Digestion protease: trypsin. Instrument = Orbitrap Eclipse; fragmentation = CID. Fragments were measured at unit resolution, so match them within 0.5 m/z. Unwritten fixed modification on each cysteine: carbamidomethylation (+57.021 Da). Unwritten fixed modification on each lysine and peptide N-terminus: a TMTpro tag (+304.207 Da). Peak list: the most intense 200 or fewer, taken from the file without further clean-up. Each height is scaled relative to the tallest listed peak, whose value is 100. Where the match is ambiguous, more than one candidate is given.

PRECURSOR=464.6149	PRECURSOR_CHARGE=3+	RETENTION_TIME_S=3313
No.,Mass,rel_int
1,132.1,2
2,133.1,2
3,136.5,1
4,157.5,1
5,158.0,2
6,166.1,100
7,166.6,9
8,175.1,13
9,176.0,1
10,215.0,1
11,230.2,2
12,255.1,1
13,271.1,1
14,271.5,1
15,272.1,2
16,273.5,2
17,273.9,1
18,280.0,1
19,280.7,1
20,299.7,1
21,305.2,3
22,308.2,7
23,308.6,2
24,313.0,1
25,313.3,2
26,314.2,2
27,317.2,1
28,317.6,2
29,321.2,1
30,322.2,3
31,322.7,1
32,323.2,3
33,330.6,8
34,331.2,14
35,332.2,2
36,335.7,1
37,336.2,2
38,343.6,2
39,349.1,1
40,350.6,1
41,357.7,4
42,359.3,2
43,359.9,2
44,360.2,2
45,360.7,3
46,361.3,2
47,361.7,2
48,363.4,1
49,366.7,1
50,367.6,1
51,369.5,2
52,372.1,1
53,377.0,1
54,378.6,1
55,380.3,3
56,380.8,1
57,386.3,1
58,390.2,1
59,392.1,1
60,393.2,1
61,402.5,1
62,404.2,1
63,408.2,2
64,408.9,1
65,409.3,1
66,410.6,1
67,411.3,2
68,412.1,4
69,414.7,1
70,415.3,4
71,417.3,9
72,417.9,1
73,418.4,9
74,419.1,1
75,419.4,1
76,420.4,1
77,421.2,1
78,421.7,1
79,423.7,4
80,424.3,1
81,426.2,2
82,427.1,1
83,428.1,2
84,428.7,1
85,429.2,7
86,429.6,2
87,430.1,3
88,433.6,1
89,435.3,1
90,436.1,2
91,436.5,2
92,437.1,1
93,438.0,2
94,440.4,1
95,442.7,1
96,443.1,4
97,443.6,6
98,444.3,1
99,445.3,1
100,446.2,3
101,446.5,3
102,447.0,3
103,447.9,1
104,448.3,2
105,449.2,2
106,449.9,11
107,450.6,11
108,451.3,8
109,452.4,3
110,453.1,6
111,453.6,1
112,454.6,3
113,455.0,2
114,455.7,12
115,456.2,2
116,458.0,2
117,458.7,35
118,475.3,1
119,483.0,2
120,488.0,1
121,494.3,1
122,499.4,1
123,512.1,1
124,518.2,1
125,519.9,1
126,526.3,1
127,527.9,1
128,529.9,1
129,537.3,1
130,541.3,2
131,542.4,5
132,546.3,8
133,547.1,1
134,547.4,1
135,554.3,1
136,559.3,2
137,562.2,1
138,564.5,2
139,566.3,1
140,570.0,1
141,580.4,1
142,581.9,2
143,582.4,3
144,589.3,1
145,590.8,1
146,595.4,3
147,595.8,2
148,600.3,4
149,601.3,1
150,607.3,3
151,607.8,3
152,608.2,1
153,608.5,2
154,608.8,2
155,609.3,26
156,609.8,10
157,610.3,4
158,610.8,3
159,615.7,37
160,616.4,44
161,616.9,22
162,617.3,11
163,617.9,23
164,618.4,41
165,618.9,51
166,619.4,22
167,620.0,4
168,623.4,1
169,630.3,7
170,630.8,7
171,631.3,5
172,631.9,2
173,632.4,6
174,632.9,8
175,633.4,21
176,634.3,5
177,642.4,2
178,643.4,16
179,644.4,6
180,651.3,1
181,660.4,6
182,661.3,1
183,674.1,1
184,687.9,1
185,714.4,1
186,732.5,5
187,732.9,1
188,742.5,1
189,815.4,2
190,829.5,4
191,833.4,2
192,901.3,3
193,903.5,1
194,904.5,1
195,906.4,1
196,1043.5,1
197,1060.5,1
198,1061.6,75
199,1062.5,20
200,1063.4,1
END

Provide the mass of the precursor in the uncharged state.
With 1.00728 as the proton mass, (m/z − 1.00728) × 3 = 1390.823 Da.

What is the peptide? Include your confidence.
LQSVTLDRR
Est. probability: 0.99

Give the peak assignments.
y2^2 166.1 | y1 175.1 | y2 331.2 | y6^2 380.3 | b5^2 417.3 | b1 418.4 | y7^2 423.7 | y3-NH3 429.2 | y3 446.2 | parent-H2O^3 458.7 | b2 546.3 | y4 559.3 | b8^2 609.3 | b3-NH3 616.4 | b3 633.4 | b3 isotope 634.3 | y5-NH3 643.4 | y5-NH3 isotope 644.4 | y5 660.4 | y5 isotope 661.3 | b4 732.5 | b5 833.4 | b7 1061.6 | b7 isotope 1062.5

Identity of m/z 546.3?
That's b2 at m/z 546.3, in other words the first 2 residues (LQ), charge 1+.

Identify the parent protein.
Phytase-like domain-containing protein (KY5_0552, A0A291Q1F8), residues 346 to 354.

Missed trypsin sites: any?
The count is 1, after R8.